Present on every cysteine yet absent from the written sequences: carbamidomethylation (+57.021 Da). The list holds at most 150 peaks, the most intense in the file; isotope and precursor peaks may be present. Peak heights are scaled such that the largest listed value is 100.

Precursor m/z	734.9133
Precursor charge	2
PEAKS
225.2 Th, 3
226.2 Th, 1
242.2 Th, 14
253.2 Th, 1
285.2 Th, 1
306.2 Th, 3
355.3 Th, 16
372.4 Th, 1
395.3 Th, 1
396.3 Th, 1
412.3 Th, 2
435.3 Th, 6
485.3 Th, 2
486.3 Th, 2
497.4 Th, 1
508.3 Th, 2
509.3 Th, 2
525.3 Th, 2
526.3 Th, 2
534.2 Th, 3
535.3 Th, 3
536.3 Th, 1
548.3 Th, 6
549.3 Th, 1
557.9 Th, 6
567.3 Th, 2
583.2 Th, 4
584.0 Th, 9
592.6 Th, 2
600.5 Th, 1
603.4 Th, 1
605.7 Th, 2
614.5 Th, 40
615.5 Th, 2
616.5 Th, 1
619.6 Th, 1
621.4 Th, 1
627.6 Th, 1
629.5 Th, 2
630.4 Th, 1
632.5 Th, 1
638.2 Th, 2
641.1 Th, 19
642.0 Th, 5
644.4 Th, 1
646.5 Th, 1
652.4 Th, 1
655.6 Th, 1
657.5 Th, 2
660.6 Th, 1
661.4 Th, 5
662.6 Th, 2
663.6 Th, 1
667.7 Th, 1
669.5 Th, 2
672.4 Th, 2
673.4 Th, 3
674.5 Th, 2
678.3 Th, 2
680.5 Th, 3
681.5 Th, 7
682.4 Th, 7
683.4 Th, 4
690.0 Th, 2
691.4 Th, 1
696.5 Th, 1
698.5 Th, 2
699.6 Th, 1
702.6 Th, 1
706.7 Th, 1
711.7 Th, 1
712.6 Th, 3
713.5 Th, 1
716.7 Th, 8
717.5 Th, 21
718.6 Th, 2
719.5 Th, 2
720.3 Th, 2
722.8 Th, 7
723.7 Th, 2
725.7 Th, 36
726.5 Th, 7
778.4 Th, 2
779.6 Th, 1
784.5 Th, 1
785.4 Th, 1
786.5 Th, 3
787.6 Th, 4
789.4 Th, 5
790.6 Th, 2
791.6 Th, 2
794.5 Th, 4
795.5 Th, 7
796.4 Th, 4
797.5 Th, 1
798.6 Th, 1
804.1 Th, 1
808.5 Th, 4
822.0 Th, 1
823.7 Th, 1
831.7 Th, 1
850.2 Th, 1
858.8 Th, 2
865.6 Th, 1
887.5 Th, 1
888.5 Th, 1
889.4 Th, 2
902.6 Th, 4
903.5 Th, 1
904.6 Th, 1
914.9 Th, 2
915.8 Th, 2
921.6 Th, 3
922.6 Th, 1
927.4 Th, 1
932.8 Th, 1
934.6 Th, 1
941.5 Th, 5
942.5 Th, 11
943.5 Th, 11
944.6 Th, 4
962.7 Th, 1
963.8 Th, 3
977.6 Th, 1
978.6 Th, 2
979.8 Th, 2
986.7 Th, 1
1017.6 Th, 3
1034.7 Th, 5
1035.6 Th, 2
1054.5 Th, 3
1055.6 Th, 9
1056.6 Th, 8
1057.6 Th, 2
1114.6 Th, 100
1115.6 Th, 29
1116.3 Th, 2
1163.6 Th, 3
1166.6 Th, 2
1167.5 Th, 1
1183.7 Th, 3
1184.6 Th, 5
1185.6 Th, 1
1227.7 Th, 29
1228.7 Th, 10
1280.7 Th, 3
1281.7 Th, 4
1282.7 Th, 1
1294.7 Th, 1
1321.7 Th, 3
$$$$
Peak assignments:
306.2 → y2 +MR
548.3 → y4 +LE
661.4 → y5 +I
789.4 → y6 +Q
902.6 → y7 +L
509.3 → y8++ +D
1114.6 → y9 +P
557.9 → y9++
1227.7 → y10 +L
614.5 → y10++
242.2 → b2 +LQ
355.3 → b3 +L
680.5 → b6 +PDL
808.5 → b7 +Q
921.6 → b8 +I
1034.7 → b9 +L
1163.6 → b10 +E
225.2 → b2-NH3
725.7 → precursor-H2O++
549.3 → y4 13C
662.6 → y5 13C
790.6 → y6 13C
922.6 → b8 13C
1035.6 → b9 13C
1115.6 → y9 13C
1228.7 → y10 13C
Potential peptides: {"LQLPDLQILEMR": "firm"}
PTMs: none
Formula: C65H113N17O19S
Calculated monoisotopic mass: 1467.8119 Da
Mass error: +0.1 ppm
Explained intensity: 49%
Bond coverage: 9 of 11
Protein match: Fermitin family-like protein 2 (CGI_10011808, K1QAR9)
Residues: 98-109
Organism: Magallana gigas
Observed mass: 1467.812 Da

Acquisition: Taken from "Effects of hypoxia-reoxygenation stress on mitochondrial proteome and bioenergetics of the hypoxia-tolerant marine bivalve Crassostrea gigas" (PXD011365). Sample origin: Magallana gigas. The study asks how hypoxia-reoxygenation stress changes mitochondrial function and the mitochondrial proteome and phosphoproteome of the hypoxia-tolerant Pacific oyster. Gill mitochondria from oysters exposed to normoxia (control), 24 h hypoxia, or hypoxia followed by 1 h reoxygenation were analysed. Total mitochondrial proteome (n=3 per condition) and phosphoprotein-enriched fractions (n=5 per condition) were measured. Sample details: material: gill mitochondria; extract: phosphoprotein-enriched mitochondrial proteins. Digestion protease: trypsin. Fragment m/z values are accurate only to about 0.5.